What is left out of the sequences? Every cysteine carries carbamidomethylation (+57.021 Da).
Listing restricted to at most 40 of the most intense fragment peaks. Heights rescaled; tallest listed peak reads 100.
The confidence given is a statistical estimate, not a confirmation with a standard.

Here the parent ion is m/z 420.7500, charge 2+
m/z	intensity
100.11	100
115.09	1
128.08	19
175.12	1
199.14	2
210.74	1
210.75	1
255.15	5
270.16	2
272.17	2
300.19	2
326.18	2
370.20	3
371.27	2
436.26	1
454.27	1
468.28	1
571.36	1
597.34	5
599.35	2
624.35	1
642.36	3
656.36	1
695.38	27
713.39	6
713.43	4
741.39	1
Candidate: no peptide assigned

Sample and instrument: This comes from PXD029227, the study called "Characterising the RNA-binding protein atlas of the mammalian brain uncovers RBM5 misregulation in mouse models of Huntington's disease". Taxon: Mus musculus. Recorded for this sample: material: brain hemisphere dissociated cells; genotype: wild type (R6/2 littermate); treatment: not cross-linked; extract: oligo(dT) pull-down of RNA-bound peptides; method: Q Exactive HF, C18 nanoLC, DDA. The sample was digested using trypsin. Peptide fragmentation: HCD.